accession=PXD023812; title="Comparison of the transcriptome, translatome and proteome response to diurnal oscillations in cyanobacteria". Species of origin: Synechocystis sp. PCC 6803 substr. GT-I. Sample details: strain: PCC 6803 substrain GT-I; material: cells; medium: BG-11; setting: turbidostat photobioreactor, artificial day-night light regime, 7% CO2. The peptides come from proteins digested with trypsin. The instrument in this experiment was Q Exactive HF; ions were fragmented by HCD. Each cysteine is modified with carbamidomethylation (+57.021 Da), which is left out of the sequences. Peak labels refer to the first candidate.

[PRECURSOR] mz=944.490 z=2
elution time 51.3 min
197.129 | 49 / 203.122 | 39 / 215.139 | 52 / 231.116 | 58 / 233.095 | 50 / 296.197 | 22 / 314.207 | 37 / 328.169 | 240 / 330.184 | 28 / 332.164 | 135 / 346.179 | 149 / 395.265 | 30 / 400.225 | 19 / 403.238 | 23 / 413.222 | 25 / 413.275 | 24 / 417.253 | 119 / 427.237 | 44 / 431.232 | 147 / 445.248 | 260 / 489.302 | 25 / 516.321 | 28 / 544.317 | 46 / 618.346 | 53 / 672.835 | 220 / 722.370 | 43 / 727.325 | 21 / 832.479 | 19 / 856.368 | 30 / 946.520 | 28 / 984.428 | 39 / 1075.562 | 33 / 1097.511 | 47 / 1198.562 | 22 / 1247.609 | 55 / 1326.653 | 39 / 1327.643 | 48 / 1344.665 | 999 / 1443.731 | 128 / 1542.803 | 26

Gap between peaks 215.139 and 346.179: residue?
A difference of 131.040 is observed; it matches methionine (M), residue mass 131.040.

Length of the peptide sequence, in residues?
Its length is 17 residues.

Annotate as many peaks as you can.
489.302 y4; 618.346 y5; 832.479 y7; 946.520 y8; 1075.562 y9; 1247.609 y11; 1344.665 y12; 672.835 y12++; 1443.731 y13; 722.370 y13++; 1542.803 y14; 215.139 b2; 346.179 b3; 445.248 b4; 544.317 b5; 1326.653 y12-H2O; 1327.643 y12-NH3; 197.129 b2-H2O; 328.169 b3-H2O; 427.237 b4-H2O; 417.253 a4; 516.321 a5; 203.122 int(MV-CO); 231.116 int(MV); 233.095 int(TM); 296.197 int(VVP); 330.184 int(MVV); 332.164 int(TMV); 431.232 int(TMVV)

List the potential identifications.
ITMVVPGDENTIEQLTK [confident, 99%]

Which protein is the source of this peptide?
Acetolactate synthase small subunit (ilvH, Q55141), residues 46 to 62.

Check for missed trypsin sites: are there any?
Count: 0.

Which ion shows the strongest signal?
The identity of the m/z 1344.665 peak is y12: the last 12 residues (PGDENTIEQLTK), charge 1+.